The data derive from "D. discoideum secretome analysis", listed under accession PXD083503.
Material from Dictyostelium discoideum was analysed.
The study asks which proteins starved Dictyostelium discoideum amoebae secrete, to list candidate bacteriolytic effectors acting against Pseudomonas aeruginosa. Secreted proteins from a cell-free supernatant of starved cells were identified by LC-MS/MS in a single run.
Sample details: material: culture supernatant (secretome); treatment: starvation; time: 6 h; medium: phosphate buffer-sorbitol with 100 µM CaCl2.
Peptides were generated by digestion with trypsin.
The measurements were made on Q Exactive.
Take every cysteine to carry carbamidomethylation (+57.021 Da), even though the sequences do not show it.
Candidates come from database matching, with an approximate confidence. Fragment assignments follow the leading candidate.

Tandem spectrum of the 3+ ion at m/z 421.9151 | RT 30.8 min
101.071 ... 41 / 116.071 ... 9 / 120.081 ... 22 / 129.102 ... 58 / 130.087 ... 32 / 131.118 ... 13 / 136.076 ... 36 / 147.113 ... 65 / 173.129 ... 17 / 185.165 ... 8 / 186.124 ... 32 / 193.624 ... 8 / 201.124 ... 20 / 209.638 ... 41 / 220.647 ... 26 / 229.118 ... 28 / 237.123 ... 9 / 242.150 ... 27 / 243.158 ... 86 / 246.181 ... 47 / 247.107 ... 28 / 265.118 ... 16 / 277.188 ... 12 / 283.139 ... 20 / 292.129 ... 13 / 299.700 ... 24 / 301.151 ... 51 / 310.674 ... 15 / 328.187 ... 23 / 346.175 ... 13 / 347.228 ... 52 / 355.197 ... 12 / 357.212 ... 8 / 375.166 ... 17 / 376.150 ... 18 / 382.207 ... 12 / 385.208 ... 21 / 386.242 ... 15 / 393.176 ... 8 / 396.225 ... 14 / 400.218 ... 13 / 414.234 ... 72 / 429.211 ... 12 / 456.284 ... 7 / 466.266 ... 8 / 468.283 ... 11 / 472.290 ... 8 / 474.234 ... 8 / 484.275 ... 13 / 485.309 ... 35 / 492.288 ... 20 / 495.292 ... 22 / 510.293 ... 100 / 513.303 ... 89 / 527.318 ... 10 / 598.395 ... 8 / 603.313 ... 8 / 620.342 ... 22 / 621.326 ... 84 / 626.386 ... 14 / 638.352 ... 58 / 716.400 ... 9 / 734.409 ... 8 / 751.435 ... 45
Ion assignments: 101.07 -> immonium Q | 129.10 -> y1-H2O | 130.09 -> y1-NH3 | 136.08 -> immonium Y | 147.11 -> y1 | 173.13 -> internal TV-CO | 186.12 -> b2 | 201.12 -> internal TV | 229.12 -> internal DL | 237.12 -> internal YT-CO | 242.15 -> internal LQ | 246.18 -> y2 | 247.11 -> internal YT-H2O | 265.12 -> internal YT | 283.14 -> b3-H2O | 292.13 -> internal QY | 301.15 -> b3 | 310.67 -> y5-H2O^2 | 328.19 -> internal DLV | 347.23 -> y3 | 357.21 -> internal KDL | 375.17 -> internal QYT-H2O | 386.24 -> a4 | 393.18 -> internal QYT | 396.23 -> b4-H2O | 414.23 -> b4 | 456.28 -> internal KDLV | 485.31 -> a5 | 495.29 -> b5-H2O | 510.29 -> y4 | 513.30 -> b5 | 598.40 -> a6 | 620.34 -> y5-H2O | 621.33 -> y5-NH3 | 626.39 -> b6 | 638.35 -> y5 | 734.41 -> y6-NH3 | 751.44 -> y6
Hits:
  GKDLVLQYTVK [confident, 99%]
Precursor mass error: +0.0 ppm; Cleavages seen: 9 of 10; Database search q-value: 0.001; From protein: Calreticulin (crtA, Q23858); Protein positions: 88-98; Protein's organism: Dictyostelium discoideum; Measured neutral mass: 1262.723 Da; Residues the ladder does not order: G1-K2